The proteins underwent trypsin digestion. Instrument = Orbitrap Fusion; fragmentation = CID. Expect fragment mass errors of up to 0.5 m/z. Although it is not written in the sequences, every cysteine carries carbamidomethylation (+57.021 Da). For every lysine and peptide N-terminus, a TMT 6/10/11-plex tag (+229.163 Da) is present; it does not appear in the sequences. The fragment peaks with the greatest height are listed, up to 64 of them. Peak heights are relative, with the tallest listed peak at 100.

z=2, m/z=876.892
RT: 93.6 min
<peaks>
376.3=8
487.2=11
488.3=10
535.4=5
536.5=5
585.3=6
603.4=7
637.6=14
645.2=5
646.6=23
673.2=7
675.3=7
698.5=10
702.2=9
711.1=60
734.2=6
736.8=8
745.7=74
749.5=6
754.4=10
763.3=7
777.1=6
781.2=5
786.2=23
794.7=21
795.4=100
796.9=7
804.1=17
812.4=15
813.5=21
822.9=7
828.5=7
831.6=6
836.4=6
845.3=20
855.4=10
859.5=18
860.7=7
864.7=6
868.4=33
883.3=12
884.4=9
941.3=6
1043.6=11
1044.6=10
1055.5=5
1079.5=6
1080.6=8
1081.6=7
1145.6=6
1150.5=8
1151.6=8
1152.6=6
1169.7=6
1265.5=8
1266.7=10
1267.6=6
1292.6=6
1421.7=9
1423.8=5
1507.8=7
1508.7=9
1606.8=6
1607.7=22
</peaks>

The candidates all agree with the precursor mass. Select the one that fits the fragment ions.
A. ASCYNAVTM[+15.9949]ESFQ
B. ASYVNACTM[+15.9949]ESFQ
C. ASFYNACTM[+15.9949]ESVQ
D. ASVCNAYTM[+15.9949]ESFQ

Candidate C: ASFYNACTM[+15.9949]ESVQ. Count the b and y ions that match: 2 for A, 1 for B, 9 for C and 3 for D.

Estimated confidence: 99%
Ions assigned: b3+ (535.4), b4+ (698.5), b5-NH3+ (795.4), b5+ (812.4), a6+ (855.4), b6+ (883.3), y8+ (941.3), b7+ (1043.6), y9+ (1055.5), b11+ (1507.8), b12+ (1606.8)